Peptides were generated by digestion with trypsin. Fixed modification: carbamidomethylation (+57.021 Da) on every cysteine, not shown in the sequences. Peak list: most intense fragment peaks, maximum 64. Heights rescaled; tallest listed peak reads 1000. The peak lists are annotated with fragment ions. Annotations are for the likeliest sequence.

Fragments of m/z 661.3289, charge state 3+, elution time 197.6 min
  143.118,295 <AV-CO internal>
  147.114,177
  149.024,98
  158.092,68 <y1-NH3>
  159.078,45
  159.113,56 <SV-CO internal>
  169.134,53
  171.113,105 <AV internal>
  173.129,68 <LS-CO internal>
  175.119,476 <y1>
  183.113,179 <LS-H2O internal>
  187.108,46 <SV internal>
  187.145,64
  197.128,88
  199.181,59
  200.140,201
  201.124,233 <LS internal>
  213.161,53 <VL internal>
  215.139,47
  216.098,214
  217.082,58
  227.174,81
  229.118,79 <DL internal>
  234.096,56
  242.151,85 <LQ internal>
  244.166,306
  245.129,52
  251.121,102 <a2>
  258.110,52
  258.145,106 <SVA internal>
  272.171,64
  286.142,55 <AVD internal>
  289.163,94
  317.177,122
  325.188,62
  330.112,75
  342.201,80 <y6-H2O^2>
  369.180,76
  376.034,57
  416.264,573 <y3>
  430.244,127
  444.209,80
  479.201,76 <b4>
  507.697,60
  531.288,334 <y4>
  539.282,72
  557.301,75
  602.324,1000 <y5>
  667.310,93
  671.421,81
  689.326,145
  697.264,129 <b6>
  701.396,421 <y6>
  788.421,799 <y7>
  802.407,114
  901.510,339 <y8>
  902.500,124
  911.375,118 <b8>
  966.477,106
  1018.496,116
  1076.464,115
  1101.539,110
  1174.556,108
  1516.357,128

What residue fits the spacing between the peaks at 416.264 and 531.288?
A difference of 115.024 is observed; it matches aspartate (D), residue mass 115.027.

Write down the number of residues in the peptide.
A total of 18 residues.

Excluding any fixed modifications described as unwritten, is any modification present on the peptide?
Yes. To be listed: oxidation on M5.

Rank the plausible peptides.
MFAEM(+15.99)AVDAVLSVADLQR
Estimated confidence: high, 85%
Alternative assignments: M(+15.99)FAEMAVDAVLSVADLQR [very low, 10%]
The doubt is over which residue is modified.

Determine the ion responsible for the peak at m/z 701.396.
The ion at m/z 701.396 is y6, corresponding to the last 6 residues (VADLQR), charge 1+.

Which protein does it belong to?
T-complex protein 1 subunit epsilon (G4VF75), residues 189 to 206.

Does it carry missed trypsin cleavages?
Missed sites: 0.

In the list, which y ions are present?
y1, y3, y4, y5, y6, y7 and y8.